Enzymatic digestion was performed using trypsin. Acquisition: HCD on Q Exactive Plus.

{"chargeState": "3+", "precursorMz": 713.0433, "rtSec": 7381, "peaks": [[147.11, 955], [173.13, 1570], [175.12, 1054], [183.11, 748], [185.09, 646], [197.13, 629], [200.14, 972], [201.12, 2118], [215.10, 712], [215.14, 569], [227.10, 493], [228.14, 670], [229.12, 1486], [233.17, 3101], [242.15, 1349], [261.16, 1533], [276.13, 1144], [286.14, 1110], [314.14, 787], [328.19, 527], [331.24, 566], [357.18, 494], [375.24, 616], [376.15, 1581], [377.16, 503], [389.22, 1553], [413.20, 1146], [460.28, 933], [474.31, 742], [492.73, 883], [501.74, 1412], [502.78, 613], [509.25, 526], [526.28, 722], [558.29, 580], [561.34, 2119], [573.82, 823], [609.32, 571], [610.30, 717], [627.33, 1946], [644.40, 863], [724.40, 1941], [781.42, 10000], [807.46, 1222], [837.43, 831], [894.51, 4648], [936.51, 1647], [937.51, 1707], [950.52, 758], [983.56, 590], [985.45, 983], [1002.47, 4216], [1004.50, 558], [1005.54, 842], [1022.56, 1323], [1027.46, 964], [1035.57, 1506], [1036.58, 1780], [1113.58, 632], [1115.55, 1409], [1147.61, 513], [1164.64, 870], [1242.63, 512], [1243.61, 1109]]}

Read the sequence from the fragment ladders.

With m/z 713.0433 and charge 3+, the precursor has a neutral mass of 2136.108 Da.

Here is the y series, read from the C-terminus and starting from water plus a proton (19.018):
y1 175.12: +156.10 = R
y3 375.24: +200.12 = a gap that may be L/I + S, or T + V (this step gives no order)
y4 474.31: +99.07 = V
y5 561.34: +87.03 = S
y6 724.40: +163.06 = Y
y7 781.42: +57.02 = G
y8 894.51: +113.09 = L/I
y9 1022.56: +128.05 = Q
Gap between the last y ion and the whole peptide (MH+): 1114.56 = an unassigned stretch

b ions, from the N-terminus, starting at a proton (1.007):
b2 276.13: +275.12 = a gap that may be F + Q, or K + M(+15.99) (this step gives no order)
b3 413.20: +137.07 = H
b4 526.28: +113.08 = L/I
b5 627.33: +101.05 = T
b? 1002.47: +375.14 = an unassigned stretch
b? 1115.55: +113.08 = L/I
b? 1243.61: +128.06 = Q

These steps get as far as <gap 275.12>HLT<gap 375.14>LQLGYSV<gap 200.12>R, leaving the gaps open. Any L could be I.

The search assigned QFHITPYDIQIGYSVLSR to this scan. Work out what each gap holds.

QF accounts for the 275.12 gap (calc. 275.127).
PYD accounts for the 375.14 gap (calc. 375.143).
LS accounts for the 200.12 gap (calc. 200.116).
The peptide's calculated mass is 2136.100 Da.

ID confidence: 0.99
Matched peaks:
173.13: internal LS-CO
175.12: y1
183.11: internal LS-H2O
197.13: internal IT-H2O
201.12: internal LS
215.14: internal IT
229.12: internal DI
242.15: internal IQ
276.13: b2
357.18: internal DIQ
375.24: y3
376.15: internal PYD
413.20: b3
474.31: y4
492.73: b8-H2O^2+
501.74: b8^2+
502.78: y9-H2O^2+
509.25: b4-NH3
526.28: b4
558.29: b9^2+
561.34: y5
609.32: b5-H2O
610.30: b5-NH3
627.33: b5
724.40: y6
781.42: y7
894.51: y8
985.45: b8-NH3
1002.47: b8
1005.54: y9-NH3
1022.56: y9
1115.55: b9
1243.61: b10